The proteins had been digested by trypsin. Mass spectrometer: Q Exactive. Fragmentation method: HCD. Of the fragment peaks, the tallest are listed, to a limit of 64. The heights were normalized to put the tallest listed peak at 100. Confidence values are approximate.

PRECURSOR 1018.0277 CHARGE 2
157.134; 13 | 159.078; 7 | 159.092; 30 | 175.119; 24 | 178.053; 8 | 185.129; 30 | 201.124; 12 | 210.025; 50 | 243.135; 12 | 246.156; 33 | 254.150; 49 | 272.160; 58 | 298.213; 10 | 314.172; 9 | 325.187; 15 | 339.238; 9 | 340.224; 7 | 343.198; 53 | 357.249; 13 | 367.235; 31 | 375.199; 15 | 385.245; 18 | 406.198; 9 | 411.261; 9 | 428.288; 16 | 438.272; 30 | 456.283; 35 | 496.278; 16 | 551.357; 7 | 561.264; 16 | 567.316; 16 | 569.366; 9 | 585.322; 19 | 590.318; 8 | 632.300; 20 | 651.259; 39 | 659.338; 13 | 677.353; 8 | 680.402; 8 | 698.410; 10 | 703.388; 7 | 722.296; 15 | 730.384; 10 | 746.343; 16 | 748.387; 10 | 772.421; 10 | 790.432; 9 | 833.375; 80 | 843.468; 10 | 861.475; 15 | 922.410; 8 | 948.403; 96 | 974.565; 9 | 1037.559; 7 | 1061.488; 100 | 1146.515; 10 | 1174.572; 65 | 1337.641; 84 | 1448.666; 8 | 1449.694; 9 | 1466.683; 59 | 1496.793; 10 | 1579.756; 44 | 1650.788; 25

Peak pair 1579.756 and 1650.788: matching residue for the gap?
The gap is 71.032, which matches alanine (A), residue mass 71.037.

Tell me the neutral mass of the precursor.
Evaluating 2 × (m/z − 1.00728) gives 2034.041 Da.

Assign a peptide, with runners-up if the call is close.
IASLALEYLLDSNAGEEAR
Estimated confidence: 0.90

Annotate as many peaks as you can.
157.134 → a2
159.078 → int. AS
175.119 → y1
185.129 → b2
201.124 → int. SL
243.135 → int. LE
246.156 → y2
254.150 → b3-H2O
272.160 → b3
298.213 → int. LAL
314.172 → int. ALE
343.198 → int. ASLA
357.249 → a4
367.235 → b4-H2O
375.199 → y3
385.245 → b4
406.198 → int. LEY
428.288 → a5
438.272 → b5-H2O
456.283 → b5
551.357 → b6-H2O
561.264 → y5
569.366 → b6
632.300 → y6
680.402 → b7-H2O
698.410 → b7
746.343 → y7
833.375 → y8
843.468 → b8-H2O
861.475 → b8
948.403 → y9
974.565 → b9
1061.488 → y10
1174.572 → y11
1337.641 → y12
1448.666 → y13-H2O
1466.683 → y13
1579.756 → y14
1650.788 → y15

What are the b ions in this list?
b2, b3, b4, b5, b6, b7, b8 and b9.

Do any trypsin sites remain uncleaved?
Missed cleavages: none.